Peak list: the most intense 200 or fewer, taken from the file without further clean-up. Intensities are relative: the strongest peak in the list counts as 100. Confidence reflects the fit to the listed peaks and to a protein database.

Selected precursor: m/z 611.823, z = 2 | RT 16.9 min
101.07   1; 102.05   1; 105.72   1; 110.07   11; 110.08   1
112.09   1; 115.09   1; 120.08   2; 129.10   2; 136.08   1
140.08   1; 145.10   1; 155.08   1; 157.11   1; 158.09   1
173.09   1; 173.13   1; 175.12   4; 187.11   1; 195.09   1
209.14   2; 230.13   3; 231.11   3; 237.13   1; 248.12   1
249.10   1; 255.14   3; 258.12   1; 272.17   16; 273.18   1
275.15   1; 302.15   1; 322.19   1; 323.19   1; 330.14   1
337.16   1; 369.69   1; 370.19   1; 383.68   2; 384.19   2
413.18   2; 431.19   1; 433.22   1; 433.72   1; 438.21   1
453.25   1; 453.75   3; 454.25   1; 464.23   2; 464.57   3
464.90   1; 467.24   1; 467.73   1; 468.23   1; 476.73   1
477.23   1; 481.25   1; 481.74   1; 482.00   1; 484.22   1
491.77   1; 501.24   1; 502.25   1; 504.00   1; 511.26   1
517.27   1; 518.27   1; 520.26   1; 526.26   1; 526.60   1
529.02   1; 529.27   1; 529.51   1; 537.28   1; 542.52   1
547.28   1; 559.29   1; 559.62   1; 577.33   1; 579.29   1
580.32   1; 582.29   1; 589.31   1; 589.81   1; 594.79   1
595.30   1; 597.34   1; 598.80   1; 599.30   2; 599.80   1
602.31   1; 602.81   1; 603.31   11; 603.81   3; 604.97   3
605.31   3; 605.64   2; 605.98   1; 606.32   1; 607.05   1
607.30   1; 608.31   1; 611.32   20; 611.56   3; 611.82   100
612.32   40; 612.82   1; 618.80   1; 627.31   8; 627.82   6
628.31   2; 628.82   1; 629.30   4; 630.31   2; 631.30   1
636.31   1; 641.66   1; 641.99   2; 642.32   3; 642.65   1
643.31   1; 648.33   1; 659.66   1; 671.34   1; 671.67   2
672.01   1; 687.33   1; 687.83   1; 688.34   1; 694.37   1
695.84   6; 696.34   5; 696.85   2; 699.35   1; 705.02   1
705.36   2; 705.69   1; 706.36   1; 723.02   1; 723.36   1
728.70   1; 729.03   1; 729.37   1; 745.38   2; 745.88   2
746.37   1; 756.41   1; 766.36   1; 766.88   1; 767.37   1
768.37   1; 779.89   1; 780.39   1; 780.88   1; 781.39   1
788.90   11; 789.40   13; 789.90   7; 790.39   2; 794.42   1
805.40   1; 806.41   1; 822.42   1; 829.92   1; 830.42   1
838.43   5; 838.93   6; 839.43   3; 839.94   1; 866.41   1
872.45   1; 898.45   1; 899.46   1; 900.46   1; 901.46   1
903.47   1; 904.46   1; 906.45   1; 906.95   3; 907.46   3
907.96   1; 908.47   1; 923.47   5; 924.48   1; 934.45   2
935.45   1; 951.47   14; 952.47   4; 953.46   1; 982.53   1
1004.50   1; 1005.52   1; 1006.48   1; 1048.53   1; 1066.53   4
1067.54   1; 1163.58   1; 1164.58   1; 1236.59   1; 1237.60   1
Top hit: RYFLNQEPR (secure)
Chemical formula: C55H83N17O15 | Matched intensity: 47% | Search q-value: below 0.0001 | Source protein: Signal peptidase I (Amuc_1465, B2UL14) | Location: 224-232 | Organism: Akkermansia muciniphila | Observed mass: 1221.631 Da | Order not shown by the fragments: none
Assignments: imm. Q = 101.07, imm. E = 102.05, imm. R-NH3 = 112.09, imm. F = 120.08, imm. Y = 136.08, y1-H2O = 157.11, y1-NH3 = 158.09, y1 = 175.12, y2-NH3 = 255.14, y2 = 272.17, y2 isotope = 273.18, y6-NH3²⁺ = 370.19, y3-NH3 = 384.19, b3 = 467.24, b7-NH3²⁺ = 467.73, y4-H2O = 511.26, y4 = 529.27, precursor-H2O²⁺ = 602.81, precursor-NH3²⁺ = 603.31, precursor-NH3²⁺ isotope = 603.81, precursor²⁺ = 611.82, precursor²⁺ isotope = 612.32, precursor²⁺ 2nd isotope = 612.82, y5 = 643.31, b5 = 694.37, b6-NH3 = 805.40, b6 = 822.42, y7 = 903.47, a7 = 923.47, a7 isotope = 924.48, b7-NH3 = 934.45, b7-NH3 isotope = 935.45, b7 = 951.47, b7 isotope = 952.47, b8 = 1048.53, y8 = 1066.53, y8 isotope = 1067.54

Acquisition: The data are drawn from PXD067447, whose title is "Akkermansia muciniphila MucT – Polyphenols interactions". The sample was taken from Akkermansia muciniphila ATCC BAA-835. Conditions of this sample: strain: MucT (ATCC BAA-835); material: cells; medium: basal medium; treatment: vehicle control; time: 21 h. Enzyme: trypsin. Note that the data were acquired on Orbitrap Exploris 480 with HCD fragmentation.